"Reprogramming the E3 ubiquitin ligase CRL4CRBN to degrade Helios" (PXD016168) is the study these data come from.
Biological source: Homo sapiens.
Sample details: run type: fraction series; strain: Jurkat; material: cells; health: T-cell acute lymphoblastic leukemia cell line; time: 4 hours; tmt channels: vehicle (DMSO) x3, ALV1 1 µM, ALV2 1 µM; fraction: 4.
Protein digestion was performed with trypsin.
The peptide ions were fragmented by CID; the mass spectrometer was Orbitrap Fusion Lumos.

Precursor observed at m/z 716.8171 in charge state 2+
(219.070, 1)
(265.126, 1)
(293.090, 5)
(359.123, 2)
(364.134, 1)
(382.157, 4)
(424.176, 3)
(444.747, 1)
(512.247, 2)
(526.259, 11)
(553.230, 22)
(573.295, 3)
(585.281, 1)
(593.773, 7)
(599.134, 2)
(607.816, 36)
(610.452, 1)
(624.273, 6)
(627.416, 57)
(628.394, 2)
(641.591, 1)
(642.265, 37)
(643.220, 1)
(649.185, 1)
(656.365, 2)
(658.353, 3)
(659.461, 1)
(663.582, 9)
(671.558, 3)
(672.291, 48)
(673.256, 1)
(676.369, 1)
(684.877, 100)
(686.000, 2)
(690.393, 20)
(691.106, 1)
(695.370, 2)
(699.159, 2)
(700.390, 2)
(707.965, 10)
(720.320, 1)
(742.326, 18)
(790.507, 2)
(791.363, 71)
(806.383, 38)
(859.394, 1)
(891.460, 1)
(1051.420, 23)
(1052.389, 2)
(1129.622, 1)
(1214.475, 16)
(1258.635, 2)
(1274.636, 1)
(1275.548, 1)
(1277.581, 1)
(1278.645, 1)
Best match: [+229.1629]-DNNM[+15.9949]APYYEA, probability 70% / another sequence or form, probability 30%
Ions assigned: y3 (382.16), y5 (642.27), b3 (573.30), b4 (720.32), b5 (791.36), y5-H2O (624.27), int. PYYE (553.23)